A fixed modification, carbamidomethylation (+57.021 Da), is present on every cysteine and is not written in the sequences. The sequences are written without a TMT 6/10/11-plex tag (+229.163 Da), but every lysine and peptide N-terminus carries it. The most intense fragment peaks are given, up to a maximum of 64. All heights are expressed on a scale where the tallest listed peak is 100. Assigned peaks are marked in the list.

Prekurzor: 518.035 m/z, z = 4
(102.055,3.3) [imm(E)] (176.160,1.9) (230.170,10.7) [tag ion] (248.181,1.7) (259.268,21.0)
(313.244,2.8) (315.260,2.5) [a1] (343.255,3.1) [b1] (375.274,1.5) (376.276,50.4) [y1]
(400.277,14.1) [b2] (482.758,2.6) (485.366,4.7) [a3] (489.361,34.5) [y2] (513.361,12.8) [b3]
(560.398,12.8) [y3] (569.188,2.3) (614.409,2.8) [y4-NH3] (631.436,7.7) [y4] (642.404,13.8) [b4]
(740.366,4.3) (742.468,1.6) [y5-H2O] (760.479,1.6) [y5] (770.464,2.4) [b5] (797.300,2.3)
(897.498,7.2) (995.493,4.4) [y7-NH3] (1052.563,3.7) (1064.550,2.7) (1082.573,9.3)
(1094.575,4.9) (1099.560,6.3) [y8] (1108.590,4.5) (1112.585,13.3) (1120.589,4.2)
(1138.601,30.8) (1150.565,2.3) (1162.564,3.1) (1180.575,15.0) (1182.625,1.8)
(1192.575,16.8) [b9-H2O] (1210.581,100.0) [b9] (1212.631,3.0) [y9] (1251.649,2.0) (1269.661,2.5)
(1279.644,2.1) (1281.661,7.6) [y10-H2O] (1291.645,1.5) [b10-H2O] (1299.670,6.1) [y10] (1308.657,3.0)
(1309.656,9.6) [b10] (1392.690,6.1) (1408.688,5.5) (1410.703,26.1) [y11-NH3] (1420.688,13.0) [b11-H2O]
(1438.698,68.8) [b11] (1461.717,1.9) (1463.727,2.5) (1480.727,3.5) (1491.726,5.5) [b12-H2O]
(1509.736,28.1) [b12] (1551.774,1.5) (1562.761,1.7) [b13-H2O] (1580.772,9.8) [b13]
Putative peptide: IGIEQSLSDVEAALK plus a calcium ion in place of two protons (+37.947 Da), site not determined (confidence 90%)
From protein: UPF0180 protein YkuS (ykuS, O34783) | Residues: 5-19 | Species: Bacillus subtilis | Precursor neutral mass: 2068.111 Da

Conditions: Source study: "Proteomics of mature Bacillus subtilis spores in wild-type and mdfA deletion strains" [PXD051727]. Origin (species): Bacillus subtilis PY79. Conditions of this sample: strain: PY79; material: mature spores; extract: high pH reversed-phase peptide fraction; fraction: 4. The digestion used trypsin. Analysis was carried out on Orbitrap Fusion.